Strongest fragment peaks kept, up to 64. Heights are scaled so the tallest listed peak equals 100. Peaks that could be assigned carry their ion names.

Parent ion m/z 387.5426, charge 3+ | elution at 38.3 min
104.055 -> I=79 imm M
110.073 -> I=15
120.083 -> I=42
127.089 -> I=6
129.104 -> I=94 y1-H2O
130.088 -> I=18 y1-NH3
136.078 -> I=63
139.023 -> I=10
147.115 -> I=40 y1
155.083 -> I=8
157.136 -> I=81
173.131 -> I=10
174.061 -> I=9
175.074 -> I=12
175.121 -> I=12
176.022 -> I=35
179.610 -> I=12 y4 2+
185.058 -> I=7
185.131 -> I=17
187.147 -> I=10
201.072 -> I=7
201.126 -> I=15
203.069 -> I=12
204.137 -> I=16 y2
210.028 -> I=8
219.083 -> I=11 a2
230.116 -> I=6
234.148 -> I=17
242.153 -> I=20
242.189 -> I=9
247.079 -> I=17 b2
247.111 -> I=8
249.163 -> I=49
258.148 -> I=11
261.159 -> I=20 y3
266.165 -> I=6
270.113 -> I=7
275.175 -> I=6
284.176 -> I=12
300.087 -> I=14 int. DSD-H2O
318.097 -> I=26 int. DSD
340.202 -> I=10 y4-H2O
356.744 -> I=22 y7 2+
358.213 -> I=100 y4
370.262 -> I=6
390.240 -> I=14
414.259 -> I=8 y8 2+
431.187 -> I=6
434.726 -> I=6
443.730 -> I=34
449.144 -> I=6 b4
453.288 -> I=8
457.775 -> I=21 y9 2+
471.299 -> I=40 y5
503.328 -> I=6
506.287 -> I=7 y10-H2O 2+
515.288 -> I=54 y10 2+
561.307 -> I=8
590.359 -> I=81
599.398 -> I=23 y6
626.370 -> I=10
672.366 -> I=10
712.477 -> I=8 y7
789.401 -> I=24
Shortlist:
#1 MDSDLKLPGGK: 0.99
Modified residues: none
Molecular formula: C49H85N13O17S
Theoretical neutral mass: 1159.5907 Da
Mass error: +13.1 ppm
Share of listed intensity explained: 46%

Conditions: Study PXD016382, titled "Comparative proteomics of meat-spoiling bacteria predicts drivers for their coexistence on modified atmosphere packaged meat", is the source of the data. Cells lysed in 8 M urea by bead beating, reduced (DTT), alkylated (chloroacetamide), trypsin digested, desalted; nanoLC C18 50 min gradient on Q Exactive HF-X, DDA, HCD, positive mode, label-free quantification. Sample details: material: bacterial cells; medium: meat simulation medium; time: exponential growth phase. Digestion of the proteins employed trypsin. Spectra were acquired by HCD fragmentation; the instrument was Q Exactive HF-X.